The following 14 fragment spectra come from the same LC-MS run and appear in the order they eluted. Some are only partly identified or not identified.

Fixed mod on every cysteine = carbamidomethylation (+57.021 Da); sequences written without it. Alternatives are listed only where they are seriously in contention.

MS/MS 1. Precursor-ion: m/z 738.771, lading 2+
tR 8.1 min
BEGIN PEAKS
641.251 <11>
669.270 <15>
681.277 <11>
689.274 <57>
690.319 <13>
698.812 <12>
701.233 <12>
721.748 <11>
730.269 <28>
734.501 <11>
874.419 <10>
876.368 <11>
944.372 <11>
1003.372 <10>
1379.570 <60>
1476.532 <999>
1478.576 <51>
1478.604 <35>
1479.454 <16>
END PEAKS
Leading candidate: RSECNMCNT(+79.97)PK, 35% or RS(+79.97)ECNMCNTPK, 25% or something unlisted, 40%
Annotation for the leading candidate: p-NH3++ at 730.269

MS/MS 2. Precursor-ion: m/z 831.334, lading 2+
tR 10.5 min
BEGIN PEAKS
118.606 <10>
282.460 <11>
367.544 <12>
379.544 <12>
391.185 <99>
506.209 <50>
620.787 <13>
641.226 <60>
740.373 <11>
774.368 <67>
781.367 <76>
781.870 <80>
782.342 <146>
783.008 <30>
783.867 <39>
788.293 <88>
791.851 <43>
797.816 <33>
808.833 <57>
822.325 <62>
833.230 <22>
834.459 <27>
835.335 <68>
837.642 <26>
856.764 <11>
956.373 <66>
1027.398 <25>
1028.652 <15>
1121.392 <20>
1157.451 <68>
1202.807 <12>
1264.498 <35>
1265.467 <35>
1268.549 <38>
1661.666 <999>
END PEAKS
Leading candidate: APQTY(+79.97)EKEEDEDK, 85% or something unlisted, 15%
Annotation: y3 at 391.185, y4 at 506.209, b5 at 641.226, p-H3PO4++ at 782.342, p-H2O++ at 822.325, b8 at 1027.398, p at 1661.666

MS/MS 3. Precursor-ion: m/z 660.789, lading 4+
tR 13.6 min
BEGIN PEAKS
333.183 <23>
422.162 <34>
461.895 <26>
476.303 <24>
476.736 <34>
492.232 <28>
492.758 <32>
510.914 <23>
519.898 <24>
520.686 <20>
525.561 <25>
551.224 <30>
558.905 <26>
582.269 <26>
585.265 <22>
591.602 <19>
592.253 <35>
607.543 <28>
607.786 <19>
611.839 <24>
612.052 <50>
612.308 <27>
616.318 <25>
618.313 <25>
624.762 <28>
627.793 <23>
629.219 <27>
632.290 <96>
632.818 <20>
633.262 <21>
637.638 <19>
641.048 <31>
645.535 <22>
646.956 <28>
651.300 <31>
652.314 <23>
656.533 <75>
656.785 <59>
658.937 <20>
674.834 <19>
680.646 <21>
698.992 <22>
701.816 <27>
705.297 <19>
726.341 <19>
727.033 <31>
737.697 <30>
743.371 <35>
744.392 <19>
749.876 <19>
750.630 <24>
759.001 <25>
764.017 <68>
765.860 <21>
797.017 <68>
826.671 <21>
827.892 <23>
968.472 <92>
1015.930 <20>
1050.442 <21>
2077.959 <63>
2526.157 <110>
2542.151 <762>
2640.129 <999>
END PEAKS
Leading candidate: DHNVGS(+79.97)PPKSPTHAS(+79.97)PQHTQTEK, 30% or DHNVGS(+79.97)PPKS(+79.97)PTHASPQHTQTEK, 15% or DHNVGSPPKS(+79.97)PTHAS(+79.97)PQHTQTEK, 10% or something unlisted, 45%
Annotation for the leading candidate: b6-H3PO4 at 592.253, b17+++ at 633.262, p-NH3++++ at 656.533, p-NH3++++ iso1 at 656.785, y6-NH3 at 726.341, y6 at 743.371, y14-H3PO4++ at 765.860, y8 at 968.472, y18-H2O++ at 1050.442, p at 2640.129

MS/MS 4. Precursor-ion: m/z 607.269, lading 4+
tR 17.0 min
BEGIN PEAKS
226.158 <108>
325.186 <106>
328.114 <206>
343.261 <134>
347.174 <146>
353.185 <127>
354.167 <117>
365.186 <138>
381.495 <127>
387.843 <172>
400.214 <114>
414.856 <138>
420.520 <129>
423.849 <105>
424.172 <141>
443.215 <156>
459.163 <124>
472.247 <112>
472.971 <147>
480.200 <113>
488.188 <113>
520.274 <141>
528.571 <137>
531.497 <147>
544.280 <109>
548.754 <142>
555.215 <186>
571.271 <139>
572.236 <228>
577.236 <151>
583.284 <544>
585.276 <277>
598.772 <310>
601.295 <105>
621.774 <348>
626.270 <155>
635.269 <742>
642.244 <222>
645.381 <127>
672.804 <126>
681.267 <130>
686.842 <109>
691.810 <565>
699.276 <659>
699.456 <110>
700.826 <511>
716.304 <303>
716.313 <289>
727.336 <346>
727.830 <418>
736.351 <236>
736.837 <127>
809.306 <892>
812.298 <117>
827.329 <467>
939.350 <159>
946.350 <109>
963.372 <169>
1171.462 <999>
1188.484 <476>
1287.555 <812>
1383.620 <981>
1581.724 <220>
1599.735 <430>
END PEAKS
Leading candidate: QESCSPHHPQVLAQQGSGSS(+79.97)PK, 80% or QESCSPHHPQVLAQQGSGS(+79.97)SPK, 10%
Annotation for the leading candidate: int. PQV at 325.186, b3-NH3 at 328.114, y8-H3PO4++ at 365.186, y4-H3PO4 at 400.214, y6-H3PO4 at 544.280, y5 at 555.215, y7-H3PO4 at 601.295, b11-H2O++ at 635.269, y6 at 642.244, y7-H2O at 681.267, b12-H2O++ at 691.810, y7 at 699.276, b12++ at 700.826, b13-H2O++ at 727.336, b13-NH3++ at 727.830, b13++ at 736.351, y8-H2O at 809.306, y8 at 827.329, b8-NH3 at 946.350, b8 at 963.372, b10-NH3 at 1171.462, b10 at 1188.484, b11 at 1287.555, b12-NH3 at 1383.620, b14-H2O at 1581.724, b14 at 1599.735

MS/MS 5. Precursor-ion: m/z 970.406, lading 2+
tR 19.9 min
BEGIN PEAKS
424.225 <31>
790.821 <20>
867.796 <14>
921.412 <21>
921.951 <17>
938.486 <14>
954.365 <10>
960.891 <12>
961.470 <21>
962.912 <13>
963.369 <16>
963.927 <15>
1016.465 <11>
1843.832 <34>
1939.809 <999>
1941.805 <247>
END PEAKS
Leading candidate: RSSNDS(+79.97)LNSVSSSDGYGK, 25% or RSS(+79.97)NDSLNSVSSSDGYGK, 15% or RS(+79.97)SNDSLNSVSSSDGYGK, 15% or something unlisted, 45%
Annotation for the leading candidate: y4 at 424.225, p-H3PO4++ at 921.412, b8 at 954.365, p at 1939.809

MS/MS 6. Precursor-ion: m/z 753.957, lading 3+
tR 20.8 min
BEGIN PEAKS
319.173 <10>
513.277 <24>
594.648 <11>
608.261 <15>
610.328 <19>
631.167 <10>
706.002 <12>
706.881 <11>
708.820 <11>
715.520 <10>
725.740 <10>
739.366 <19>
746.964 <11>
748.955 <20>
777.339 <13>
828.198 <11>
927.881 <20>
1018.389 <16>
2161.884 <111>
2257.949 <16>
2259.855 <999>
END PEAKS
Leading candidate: SHT(+79.97)PSFTSCSSSHS(+79.97)PPGPSR, 60% or S(+79.97)HTPSFTSCSSSHS(+79.97)PPGPSR, 10% or something unlisted, 30%
Annotation for the leading candidate: y5 at 513.277, y6 at 610.328, y7 at 777.339, y17++ at 927.881, y18++ at 1018.389, p at 2259.855

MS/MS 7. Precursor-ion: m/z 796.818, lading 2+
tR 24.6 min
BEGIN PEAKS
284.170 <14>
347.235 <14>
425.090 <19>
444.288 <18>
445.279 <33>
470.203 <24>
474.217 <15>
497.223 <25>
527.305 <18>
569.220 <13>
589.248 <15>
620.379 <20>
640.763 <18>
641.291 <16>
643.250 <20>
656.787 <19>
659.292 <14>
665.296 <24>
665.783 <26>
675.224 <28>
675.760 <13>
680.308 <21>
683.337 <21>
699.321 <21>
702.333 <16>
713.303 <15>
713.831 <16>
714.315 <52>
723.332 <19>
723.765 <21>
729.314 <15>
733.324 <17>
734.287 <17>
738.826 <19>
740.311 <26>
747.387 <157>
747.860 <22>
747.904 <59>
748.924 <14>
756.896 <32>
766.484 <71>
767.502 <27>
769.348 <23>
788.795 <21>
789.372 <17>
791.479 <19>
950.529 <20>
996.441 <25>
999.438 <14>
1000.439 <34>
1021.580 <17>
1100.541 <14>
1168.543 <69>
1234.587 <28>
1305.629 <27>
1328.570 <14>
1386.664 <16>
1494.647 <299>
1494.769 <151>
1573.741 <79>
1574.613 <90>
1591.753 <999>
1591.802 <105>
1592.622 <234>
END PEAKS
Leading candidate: S(+79.97)PCGLTEQY(+79.97)LHK, 60% or S(+79.97)PCGLT(+79.97)EQYLHK, 25%
Annotation for the leading candidate: y2 at 284.170, b3 at 425.090, b5-H3PO4 at 497.223, y11++ at 713.303, b11++ at 723.765, y9 at 1168.543, y10 at 1328.570, p at 1592.622

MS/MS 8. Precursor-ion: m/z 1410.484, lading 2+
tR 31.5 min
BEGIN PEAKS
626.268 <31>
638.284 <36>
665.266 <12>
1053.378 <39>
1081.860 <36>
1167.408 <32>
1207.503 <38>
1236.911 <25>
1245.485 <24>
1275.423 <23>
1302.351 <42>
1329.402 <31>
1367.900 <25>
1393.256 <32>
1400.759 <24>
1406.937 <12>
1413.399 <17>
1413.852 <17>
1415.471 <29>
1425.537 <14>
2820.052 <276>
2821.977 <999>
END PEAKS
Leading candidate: GAYGGGYGGY(+79.97)DDYGGYNDGY(+79.97)GFGSDR, 25% or GAYGGGYGGYDDY(+79.97)GGYNDGY(+79.97)GFGSDR, 20% or GAYGGGYGGYDDYGGY(+79.97)NDGY(+79.97)GFGSDR, 5% or something unlisted, 50%
Annotation for the leading candidate: b7 at 626.268, y6 at 638.284, b8-H2O at 665.266, y9 at 1053.378, y10 at 1167.408, b14-H2O at 1415.471

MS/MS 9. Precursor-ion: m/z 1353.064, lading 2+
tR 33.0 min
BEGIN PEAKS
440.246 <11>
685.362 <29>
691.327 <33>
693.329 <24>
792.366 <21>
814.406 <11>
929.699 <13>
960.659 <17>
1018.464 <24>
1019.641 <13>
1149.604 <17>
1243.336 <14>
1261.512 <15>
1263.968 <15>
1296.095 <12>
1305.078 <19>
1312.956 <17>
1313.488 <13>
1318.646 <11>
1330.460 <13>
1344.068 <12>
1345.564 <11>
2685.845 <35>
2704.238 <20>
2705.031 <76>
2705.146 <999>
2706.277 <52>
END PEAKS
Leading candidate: QSQIQVFEDGADTTS(+79.97)PETPDSSASK, 45% or QSQIQVFEDGADTT(+79.97)SPETPDSSASK, 10% or QSQIQVFEDGADT(+79.97)TSPETPDSSASK, 5% or something unlisted, 40%
Annotation for the leading candidate: y7 at 691.327, y8 at 792.366, b7-NH3 at 814.406, y10 at 1018.464, p-H2O++ at 1344.068, p at 2705.146

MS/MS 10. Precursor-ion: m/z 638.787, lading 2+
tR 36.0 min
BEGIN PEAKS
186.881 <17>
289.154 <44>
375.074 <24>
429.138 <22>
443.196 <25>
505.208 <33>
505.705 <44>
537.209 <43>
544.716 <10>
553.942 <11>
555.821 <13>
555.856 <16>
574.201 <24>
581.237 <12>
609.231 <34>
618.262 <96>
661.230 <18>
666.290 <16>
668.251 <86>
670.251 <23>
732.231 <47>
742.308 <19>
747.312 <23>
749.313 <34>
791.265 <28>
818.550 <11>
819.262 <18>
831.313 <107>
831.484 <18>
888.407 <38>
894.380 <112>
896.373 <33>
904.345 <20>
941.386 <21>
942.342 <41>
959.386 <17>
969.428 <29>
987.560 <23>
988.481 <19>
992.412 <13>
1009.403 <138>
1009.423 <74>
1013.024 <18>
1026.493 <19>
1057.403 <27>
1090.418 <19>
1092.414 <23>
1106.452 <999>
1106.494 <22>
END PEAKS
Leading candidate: AVPDFEY(+79.97)SIR, 98%
Annotation: y7++ at 505.208, y8-H2O++ at 544.716, y4 at 618.262, int. PDFEY(+79.97) at 732.231, y5 at 747.312, int. PDFEY(+79.97)S at 819.262, y6 at 894.380, y7 at 1009.403, y8 at 1106.452

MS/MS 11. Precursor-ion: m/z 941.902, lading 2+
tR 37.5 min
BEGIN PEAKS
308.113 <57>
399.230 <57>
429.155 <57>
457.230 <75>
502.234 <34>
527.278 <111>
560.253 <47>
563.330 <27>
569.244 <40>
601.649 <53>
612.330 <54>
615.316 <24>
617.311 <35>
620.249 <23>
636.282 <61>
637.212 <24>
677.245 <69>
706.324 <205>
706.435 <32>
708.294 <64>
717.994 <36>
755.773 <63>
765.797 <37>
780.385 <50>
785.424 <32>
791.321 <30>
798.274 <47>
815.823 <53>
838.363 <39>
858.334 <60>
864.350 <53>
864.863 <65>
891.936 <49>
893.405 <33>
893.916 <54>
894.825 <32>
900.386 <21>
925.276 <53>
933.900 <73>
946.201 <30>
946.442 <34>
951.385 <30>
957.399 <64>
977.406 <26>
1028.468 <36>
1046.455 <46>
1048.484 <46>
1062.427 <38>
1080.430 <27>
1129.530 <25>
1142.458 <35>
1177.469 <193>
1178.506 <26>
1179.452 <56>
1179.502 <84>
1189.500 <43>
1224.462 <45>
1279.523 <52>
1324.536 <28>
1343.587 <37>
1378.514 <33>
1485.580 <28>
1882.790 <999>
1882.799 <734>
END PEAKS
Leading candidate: GVELCFPENET(+79.97)PPEGK, 99%
Annotation: b4 at 399.230, y5 at 527.278, b6 at 706.324, y6 at 708.294, y8 at 951.385, b9-H2O at 1028.468, b9 at 1046.455, y9-H2O at 1062.427, y9 at 1080.430, y10 at 1177.469, y11 at 1324.536, p at 1882.790

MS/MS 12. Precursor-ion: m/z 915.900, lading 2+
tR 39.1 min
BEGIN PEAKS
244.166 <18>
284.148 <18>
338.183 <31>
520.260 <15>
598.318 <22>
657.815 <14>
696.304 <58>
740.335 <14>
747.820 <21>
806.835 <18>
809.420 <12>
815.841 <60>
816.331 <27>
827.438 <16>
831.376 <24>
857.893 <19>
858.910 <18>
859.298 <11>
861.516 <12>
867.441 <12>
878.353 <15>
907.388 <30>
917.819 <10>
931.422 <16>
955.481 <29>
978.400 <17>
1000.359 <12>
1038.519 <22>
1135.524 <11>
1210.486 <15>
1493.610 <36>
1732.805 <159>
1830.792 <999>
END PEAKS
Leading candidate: SLHPWYGIT(+79.97)PTSS(+79.97)PK, 45% or SLHPWY(+79.97)GITPTSS(+79.97)PK, 15% or SLHPWYGIT(+79.97)PTS(+79.97)SPK, 15% or SLHPWYGIT(+79.97)PT(+79.97)SSPK, 5% or something unlisted, 20%
Annotation for the leading candidate: y2 at 244.166, b3 at 338.183, y6-H3PO4 at 598.318, y6 at 696.304, y13-H2O++ at 806.835, y13++ at 815.841, y7-H2O at 859.298, p-NH3++ at 907.388, y10 at 1210.486, y12 at 1493.610, p at 1830.792

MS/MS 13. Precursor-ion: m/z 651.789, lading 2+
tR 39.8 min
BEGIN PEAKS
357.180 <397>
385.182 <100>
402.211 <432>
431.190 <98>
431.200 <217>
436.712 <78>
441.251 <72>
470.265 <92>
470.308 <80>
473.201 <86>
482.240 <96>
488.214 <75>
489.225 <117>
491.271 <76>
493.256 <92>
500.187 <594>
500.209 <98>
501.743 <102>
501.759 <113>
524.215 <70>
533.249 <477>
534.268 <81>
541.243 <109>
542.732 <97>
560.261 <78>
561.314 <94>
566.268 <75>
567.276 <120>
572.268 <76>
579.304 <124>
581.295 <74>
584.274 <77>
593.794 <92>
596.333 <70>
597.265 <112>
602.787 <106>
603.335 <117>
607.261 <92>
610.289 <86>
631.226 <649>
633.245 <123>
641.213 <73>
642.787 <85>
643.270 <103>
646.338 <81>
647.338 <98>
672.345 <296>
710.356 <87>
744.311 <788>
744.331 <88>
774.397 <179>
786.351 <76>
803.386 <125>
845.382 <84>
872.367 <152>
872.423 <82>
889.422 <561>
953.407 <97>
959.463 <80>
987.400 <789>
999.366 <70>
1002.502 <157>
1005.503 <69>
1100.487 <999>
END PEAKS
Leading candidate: AMLDQLMGTS(+79.97)R, 70% or AMLDQLMGT(+79.97)SR, 20%
Annotation for the leading candidate: int. LDQ at 357.180, y4-H3PO4 at 402.211, b4 at 431.200, int. LDQL at 470.265, y4 at 500.187, y9-H3PO4++ at 501.759, y5-H3PO4 at 533.249, b5-H2O at 541.243, y10-H3PO4++ at 567.276, p-H3PO4++ at 602.787, y10-H2O++ at 607.261, y5 at 631.226, p-H2O++ at 642.787, p-NH3++ at 643.270, y6-H3PO4 at 646.338, b6 at 672.345, y6 at 744.311, y7-H3PO4 at 774.397, b7-NH3 at 786.351, b7 at 803.386, y7 at 872.367, y8-H3PO4 at 889.422, y8 at 987.400, y9-H3PO4 at 1002.502, y9 at 1100.487

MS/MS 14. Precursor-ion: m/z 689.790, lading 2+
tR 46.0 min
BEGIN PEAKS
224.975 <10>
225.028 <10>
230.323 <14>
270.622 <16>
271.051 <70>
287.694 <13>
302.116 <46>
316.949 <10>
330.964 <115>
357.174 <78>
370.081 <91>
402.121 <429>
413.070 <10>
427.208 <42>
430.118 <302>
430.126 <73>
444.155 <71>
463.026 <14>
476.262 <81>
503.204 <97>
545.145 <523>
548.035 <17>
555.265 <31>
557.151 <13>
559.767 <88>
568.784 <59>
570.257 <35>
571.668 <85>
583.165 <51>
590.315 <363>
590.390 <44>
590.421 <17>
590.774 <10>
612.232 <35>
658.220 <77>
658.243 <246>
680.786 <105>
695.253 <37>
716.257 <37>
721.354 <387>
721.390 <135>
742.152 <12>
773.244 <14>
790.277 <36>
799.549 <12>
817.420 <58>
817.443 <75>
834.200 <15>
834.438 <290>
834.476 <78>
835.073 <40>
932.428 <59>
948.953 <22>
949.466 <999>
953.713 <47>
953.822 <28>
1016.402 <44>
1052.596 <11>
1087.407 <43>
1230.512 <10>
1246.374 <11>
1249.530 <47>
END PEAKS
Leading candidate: Y(+79.97)WDLMNLSEK, 99%
Annotation: int. WD at 302.116, a2 at 402.121, b2 at 430.118, b3 at 545.145, y9-NH3++ at 559.767, y5 at 590.315, b4 at 658.220, p-H2O++ at 680.786, y6 at 721.354, y7-NH3 at 817.420, y7 at 834.438, y8-NH3 at 932.428, y8 at 949.466, b7 at 1016.402

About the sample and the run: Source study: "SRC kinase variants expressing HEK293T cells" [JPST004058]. The sample is from Homo sapiens. The sample: strain: HEK293T; material: cell lysate; extract: TiO2 phosphopeptide enrichment. Enzyme: trypsin.